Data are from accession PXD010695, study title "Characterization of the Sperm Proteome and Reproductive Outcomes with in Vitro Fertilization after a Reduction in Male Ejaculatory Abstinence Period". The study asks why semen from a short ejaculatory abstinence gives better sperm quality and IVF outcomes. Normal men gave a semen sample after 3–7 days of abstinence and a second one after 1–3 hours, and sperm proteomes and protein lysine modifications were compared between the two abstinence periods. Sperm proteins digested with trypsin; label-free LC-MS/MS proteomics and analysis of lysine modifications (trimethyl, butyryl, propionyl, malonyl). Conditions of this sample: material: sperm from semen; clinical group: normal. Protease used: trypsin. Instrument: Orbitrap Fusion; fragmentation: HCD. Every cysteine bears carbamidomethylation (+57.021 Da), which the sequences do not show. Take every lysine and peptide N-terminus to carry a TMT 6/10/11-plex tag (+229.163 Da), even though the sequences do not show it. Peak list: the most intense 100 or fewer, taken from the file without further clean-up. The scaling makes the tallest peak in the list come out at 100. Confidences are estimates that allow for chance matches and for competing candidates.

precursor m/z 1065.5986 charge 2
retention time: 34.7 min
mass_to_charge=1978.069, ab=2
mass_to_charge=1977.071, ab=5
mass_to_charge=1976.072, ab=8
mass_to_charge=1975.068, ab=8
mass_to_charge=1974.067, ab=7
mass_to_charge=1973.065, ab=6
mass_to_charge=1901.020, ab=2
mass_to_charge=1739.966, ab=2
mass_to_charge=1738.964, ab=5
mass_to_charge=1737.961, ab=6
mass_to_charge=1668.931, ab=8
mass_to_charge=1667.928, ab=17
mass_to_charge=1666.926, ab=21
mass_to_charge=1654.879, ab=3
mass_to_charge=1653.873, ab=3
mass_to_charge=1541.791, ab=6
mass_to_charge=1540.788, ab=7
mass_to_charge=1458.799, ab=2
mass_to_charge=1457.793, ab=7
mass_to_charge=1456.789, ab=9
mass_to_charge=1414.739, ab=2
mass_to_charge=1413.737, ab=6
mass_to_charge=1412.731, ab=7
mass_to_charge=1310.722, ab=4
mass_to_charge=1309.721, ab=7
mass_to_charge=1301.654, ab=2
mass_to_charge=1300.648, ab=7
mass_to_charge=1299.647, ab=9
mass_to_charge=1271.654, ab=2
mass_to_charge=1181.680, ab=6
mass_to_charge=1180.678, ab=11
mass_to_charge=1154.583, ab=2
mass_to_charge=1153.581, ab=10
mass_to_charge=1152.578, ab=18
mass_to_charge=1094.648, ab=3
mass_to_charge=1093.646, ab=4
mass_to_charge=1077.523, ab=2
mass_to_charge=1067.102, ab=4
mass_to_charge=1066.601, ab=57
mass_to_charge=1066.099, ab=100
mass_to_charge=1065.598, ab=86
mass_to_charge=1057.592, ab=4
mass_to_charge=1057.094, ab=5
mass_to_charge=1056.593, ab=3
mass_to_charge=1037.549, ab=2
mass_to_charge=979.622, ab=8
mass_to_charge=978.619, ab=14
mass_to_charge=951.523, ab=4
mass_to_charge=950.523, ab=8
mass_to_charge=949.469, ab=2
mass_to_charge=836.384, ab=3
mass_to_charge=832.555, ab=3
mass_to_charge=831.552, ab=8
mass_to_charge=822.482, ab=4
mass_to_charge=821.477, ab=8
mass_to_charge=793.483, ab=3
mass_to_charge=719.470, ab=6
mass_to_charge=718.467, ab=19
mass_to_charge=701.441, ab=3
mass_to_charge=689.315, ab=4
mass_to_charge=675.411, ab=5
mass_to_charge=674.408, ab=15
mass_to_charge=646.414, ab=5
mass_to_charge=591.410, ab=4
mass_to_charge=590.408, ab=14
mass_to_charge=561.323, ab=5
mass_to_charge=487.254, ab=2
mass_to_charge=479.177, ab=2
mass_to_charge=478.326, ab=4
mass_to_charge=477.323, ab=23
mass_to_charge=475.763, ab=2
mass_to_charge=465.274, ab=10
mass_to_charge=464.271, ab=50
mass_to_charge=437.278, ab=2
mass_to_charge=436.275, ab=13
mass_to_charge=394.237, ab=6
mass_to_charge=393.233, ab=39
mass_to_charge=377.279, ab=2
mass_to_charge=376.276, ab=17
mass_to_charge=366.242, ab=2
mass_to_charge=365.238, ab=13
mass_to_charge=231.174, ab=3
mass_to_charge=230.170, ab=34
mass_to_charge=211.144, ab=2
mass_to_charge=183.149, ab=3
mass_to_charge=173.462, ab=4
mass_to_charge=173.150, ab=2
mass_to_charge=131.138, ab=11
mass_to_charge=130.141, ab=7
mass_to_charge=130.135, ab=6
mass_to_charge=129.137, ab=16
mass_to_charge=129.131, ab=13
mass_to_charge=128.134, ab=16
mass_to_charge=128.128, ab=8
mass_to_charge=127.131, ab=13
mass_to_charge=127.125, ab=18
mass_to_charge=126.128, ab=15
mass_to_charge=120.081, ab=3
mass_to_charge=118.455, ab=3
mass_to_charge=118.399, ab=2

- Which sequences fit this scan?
  YAPIFESDFIQITK (prob. 0.99)

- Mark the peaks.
  376.28: y(1)
477.32: y(2)
590.41: y(3)
718.47: y(4)
831.55: y(5)
978.62: y(6)
1093.65: y(7)
1180.68: y(8)
1309.72: y(9)
1456.79: y(10)
1666.93: y(12)
1737.96: y(13)
393.23: b(1)
464.27: b(2)
561.32: b(3)
674.41: b(4)
821.48: b(5)
950.52: b(6)
1037.55: b(7)
1152.58: b(8)
1299.65: b(9)
1412.73: b(10)
1540.79: b(11)
1653.87: b(12)
701.44: y(4)-NH3
365.24: a(1)
436.28: a(2)
646.41: a(4)
793.48: a(5)
1271.65: a(9)
1056.59: prec-H2O++
1057.09: prec-NH3++
1065.60: prec++
183.15: int. PI-CO
211.14: int. PI
479.18: int. FESD
487.25: int. PIFE
689.32: int. PIFESD
120.08: F immonium
230.17: intact tag
126.13: reporter
127.13: reporter
127.13: reporter
128.13: reporter
128.13: reporter
129.13: reporter
129.14: reporter
130.14: reporter
130.14: reporter
131.14: reporter
231.17: intact tag 13C
366.24: a(1) 13C
377.28: y(1) 13C
394.24: b(1) 13C
437.28: a(2) 13C
465.27: b(2) 13C
478.33: y(2) 13C
591.41: y(3) 13C
675.41: b(4) 13C
719.47: y(4) 13C
822.48: b(5) 13C
832.56: y(5) 13C
951.52: b(6) 13C
979.62: y(6) 13C
1057.59: prec-NH3++ 13C
1066.10: prec++ 13C
1066.60: prec++ 13C2
1067.10: prec++ 13C3
1094.65: y(7) 13C
1153.58: b(8) 13C
1154.58: b(8) 13C2
1181.68: y(8) 13C
1300.65: b(9) 13C
1301.65: b(9) 13C2
1310.72: y(9) 13C
1413.74: b(10) 13C
1414.74: b(10) 13C2
1457.79: y(10) 13C
1458.80: y(10) 13C2
1541.79: b(11) 13C
1654.88: b(12) 13C
1667.93: y(12) 13C
1668.93: y(12) 13C2
1738.96: y(13) 13C
1739.97: y(13) 13C2

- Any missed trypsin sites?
  No, none.

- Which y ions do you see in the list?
  y1, y2, y3, y4, y5, y6, y7, y8, y9, y10, y12 and y13.